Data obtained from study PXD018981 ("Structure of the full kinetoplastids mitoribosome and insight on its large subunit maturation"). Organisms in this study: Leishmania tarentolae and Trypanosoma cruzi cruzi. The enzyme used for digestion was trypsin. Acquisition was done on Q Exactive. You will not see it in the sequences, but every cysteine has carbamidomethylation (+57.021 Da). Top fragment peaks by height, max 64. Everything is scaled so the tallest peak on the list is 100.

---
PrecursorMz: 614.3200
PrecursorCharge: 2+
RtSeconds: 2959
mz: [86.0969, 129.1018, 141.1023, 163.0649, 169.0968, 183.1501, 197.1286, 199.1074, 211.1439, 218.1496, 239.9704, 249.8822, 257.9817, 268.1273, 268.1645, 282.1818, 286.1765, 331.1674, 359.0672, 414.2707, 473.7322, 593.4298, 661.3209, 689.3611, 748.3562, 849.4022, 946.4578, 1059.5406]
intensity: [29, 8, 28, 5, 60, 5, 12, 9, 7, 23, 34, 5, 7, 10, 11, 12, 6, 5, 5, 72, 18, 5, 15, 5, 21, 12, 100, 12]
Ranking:
* APIPTSPSTSGGR (probable, 90%)
Mods: none
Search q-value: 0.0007
Neutral mass: 1226.625 Da
Fragment annotation: 86.0969 imm. L/I | 141.1023 a2+ | 169.0968 b2+ | 183.1501 int PI-CO | 199.1074 int PT | 211.1439 int PI | 282.1818 b3+ | 331.1674 y7++ | 473.7322 y10++ | 661.3209 y7+ | 748.3562 y8+ | 849.4022 y9+ | 946.4578 y10+ | 1059.5406 y11+